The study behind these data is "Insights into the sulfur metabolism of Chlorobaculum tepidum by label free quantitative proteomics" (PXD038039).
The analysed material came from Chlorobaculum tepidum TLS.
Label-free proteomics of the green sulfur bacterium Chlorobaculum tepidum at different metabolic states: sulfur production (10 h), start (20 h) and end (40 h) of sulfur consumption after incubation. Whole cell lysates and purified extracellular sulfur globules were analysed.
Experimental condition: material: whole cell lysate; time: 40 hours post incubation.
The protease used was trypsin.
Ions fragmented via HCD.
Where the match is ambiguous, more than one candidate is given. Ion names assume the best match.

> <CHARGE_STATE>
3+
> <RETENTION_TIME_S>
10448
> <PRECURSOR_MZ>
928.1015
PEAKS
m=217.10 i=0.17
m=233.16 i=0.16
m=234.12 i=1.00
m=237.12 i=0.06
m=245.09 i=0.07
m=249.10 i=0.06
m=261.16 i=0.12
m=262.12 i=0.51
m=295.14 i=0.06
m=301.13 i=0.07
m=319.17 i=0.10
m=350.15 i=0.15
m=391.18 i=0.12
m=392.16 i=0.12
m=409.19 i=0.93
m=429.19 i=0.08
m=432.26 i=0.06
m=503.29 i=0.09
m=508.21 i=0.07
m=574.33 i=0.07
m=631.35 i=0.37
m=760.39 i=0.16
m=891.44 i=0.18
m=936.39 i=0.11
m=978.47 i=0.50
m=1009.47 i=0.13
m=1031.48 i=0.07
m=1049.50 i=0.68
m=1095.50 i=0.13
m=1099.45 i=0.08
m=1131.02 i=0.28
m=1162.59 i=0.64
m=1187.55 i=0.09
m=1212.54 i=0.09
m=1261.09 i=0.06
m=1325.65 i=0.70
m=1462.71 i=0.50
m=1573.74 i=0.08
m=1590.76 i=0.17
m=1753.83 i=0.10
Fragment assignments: {"319.17": "y3", "432.26": "y4", "503.29": "y5", "574.33": "y6", "631.35": "y7", "760.39": "y8", "891.44": "y9", "978.47": "y10", "1049.50": "y11", "1162.59": "y12", "1325.65": "y13", "1462.71": "y14", "1590.76": "y15", "1753.83": "y16", "1009.47": "y18^2", "1095.50": "y20^2", "1131.02": "y21^2", "1187.55": "y22^2", "1261.09": "y23^2", "262.12": "b2", "409.19": "b3", "1573.74": "y15-NH3", "245.09": "b2-NH3", "391.18": "b3-H2O", "392.16": "b3-NH3", "234.12": "a2", "233.16": "int(FL-CO)", "261.16": "int(FL)", "295.14": "int(FF)", "301.13": "int(HY)", "429.19": "int(YQH)"}
Candidate: NFFLAGDYTYQHYLASMEGAALSGR
Match probability: 0.99
Other possibilities: none in contention
Formula: C126H180N32O38S
Calculated mass: 2781.2857 Da
Precursor mass error: -1.1 ppm
Explained intensity: 91%
Cleavages seen: 19 of 24
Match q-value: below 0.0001
Source protein: Zeta-carotene desaturase (CT1414, Q8KCK1)
Neutral mass: 2781.283 Da
Order taken from the database: N1-F2, G6-D7, Y8-T9, S23-R25